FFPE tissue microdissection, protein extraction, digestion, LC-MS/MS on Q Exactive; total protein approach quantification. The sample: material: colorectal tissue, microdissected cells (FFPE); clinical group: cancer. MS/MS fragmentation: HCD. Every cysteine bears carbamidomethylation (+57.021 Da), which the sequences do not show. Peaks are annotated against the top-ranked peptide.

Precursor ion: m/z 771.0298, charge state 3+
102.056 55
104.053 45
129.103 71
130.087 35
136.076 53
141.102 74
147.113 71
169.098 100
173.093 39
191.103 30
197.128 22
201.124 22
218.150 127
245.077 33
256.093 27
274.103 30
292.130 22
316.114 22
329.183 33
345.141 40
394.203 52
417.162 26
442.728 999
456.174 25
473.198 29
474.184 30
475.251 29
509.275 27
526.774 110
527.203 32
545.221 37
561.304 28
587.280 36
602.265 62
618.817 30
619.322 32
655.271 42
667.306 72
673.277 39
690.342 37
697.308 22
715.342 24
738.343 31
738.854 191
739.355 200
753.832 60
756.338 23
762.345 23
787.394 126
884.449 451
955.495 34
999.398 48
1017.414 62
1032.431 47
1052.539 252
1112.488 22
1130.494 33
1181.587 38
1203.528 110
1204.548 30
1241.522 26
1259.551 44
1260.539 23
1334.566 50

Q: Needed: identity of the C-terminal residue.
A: Lysine, K.

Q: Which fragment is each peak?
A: 147.113 (y1 +K), 218.150 (y2 +A), 475.251 (y5 +GAE), 690.342 (y7 +SQ), 787.394 (y8 +P), 394.203 (y8²⁺), 884.449 (y9 +P), 442.728 (y9²⁺), 955.495 (y10 +A), 1052.539 (y11 +P), 526.774 (y11²⁺), 1181.587 (y12 +E), 274.103 (b3 +GTD), 474.184 (b5 +EA), 545.221 (b6 +A), 673.277 (b8 +GA), 1017.414 (b12), 1130.494 (b13 +I), 1259.551 (b14 +E), 129.103 (y1-H2O), 130.087 (y1-NH3), 201.124 (y2-NH3), 329.183 (y3-H2O), 256.093 (b3-H2O), 456.174 (b5-H2O), 655.271 (b8-H2O), 999.398 (b12-H2O), 1112.488 (b13-H2O), 1241.522 (b14-H2O), 141.102 (int(PA-CO)), 169.098 (int(PA)), 173.093 (int(AT)), 245.077 (int(DE)), 316.114 (int(DEA)), 345.141 (int(ATGD)), 417.162 (int(TDEA)), 102.056 (imm. E)

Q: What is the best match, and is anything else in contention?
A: GTDEAAGATGDAIEPAPPSQGAEAK (confidence 98%)